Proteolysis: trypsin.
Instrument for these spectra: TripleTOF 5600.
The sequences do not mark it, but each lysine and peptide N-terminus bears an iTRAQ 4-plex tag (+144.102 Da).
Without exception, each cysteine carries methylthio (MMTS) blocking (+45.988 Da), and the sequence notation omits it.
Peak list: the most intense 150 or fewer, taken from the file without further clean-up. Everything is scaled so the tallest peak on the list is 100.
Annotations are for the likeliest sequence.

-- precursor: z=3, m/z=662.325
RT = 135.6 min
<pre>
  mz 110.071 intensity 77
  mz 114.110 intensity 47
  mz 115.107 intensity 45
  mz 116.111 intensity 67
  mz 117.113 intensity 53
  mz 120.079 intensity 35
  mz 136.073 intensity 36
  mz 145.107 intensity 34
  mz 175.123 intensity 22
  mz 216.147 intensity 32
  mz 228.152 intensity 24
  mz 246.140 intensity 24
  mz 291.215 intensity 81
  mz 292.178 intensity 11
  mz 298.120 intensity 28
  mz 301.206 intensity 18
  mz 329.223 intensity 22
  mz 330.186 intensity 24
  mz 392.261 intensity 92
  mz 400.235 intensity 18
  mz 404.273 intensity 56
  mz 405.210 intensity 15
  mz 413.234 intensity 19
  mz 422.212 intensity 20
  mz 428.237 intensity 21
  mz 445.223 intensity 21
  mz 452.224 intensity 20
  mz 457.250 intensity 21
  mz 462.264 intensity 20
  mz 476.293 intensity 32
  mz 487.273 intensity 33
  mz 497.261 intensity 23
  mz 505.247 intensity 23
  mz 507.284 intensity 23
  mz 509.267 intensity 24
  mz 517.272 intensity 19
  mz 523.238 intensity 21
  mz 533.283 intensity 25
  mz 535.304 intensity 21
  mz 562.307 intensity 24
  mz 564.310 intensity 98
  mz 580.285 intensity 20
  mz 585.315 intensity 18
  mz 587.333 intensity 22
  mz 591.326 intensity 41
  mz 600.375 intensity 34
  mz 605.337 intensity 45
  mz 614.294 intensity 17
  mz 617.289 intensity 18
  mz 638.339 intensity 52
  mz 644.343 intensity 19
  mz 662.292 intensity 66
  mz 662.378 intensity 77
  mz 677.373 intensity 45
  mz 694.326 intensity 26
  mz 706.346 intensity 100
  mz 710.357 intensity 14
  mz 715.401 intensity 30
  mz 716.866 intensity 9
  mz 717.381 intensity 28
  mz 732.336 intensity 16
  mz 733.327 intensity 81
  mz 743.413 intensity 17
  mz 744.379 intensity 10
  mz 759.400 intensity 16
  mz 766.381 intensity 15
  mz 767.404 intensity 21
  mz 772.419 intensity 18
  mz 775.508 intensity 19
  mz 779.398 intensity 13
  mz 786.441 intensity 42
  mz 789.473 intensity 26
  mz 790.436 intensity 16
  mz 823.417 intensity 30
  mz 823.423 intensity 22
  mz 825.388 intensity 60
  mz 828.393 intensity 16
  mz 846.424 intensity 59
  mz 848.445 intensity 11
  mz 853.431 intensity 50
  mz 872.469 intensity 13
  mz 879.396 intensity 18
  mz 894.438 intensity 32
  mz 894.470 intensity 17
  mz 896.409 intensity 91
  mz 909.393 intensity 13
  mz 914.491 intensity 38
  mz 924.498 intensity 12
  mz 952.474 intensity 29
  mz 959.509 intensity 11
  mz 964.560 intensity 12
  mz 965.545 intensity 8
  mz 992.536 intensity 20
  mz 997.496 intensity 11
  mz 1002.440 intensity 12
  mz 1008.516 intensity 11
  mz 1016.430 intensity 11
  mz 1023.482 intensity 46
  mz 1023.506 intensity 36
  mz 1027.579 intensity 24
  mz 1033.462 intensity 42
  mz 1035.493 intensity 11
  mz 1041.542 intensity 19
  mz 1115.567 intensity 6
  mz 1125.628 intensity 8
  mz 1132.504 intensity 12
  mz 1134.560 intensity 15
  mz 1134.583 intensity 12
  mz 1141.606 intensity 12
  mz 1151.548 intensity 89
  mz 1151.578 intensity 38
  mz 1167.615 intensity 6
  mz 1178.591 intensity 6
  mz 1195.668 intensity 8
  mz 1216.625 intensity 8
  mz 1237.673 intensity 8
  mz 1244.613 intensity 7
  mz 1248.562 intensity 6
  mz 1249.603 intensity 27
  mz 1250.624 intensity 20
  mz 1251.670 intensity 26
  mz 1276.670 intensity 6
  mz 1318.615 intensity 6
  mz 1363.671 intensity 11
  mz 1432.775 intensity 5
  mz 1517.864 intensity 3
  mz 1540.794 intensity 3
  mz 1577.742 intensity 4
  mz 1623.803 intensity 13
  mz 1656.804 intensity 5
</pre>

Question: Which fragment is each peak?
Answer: 706.346: b5, 896.409: y8, 110.071: Imm-H, 116.111: tag reporter, 117.113: tag reporter, 853.431: b6, 114.110: tag reporter, 115.107: tag reporter, 1033.462: y9, 591.326: b4, 136.073: Imm-Y, 120.079: Imm-F, 216.147: b1, 476.293: b3, 952.474: b7, 694.326: y6, 580.285: y5, 452.224: y4, 924.498: a7, 1016.430: y9-NH3

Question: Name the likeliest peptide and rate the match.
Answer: AIFDDFVHAMNQYGGR - near certain, 99%

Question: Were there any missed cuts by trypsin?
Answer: None were missed.

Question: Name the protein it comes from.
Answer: Carbamoyl phosphate synthase small chain (carA, B7J5T7), residues 362 to 377.

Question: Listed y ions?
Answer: y4, y5, y6, y8 and y9.